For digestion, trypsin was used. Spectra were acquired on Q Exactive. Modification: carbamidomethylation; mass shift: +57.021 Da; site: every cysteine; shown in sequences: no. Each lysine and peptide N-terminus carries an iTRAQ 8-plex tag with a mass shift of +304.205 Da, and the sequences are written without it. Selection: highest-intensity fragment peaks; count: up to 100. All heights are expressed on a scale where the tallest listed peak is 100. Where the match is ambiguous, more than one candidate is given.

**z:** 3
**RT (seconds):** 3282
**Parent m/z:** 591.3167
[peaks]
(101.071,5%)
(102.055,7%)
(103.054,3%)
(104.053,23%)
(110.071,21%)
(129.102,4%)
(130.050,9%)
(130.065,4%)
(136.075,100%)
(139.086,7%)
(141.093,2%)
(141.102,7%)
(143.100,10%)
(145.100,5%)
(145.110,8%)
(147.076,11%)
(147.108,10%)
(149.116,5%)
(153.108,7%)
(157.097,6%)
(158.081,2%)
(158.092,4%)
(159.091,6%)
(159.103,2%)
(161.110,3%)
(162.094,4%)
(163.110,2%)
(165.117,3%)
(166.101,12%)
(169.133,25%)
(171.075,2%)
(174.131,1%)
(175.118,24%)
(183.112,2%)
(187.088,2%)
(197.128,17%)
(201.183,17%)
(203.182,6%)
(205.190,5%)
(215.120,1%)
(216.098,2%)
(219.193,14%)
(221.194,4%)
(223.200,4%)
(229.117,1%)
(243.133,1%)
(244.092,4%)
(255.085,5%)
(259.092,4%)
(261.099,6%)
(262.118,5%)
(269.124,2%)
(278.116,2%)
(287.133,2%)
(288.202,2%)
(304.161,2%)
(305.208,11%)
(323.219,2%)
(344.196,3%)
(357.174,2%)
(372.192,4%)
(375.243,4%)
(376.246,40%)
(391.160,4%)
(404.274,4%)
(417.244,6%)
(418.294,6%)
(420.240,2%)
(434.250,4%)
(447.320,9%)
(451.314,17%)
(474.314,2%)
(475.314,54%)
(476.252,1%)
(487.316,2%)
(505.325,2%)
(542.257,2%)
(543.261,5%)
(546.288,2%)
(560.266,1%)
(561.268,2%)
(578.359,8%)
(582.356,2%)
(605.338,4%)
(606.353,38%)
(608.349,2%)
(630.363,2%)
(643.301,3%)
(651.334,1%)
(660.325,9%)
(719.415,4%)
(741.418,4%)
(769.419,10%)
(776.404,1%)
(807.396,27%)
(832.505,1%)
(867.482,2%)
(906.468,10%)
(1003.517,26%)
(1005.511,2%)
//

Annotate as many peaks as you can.
102.055: immonium E, 104.053: immonium M, 136.075: immonium Y, 158.092: y1-NH3, 169.133: internal-PV-CO, 175.118: y1, 197.128: internal-PV, 216.098: internal-NE-CO, 243.133: internal-EL, 244.092: internal-NE, 262.118: internal-FN, 287.133: y2-NH3, 304.161: y2, 344.196: internal-PVF, 357.174: internal-NEL, 376.246: b1, 391.160: internal-FNE, 417.244: y3, 447.320: a2, 475.314: b2, 546.288: y4, 578.359: a3, 606.353: b3, 643.301: y5-NH3, 660.325: y5, 769.419: b4, 807.396: y6, 906.468: y7, 1003.517: y8

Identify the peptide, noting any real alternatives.
  AVMYPVFNELER (99%)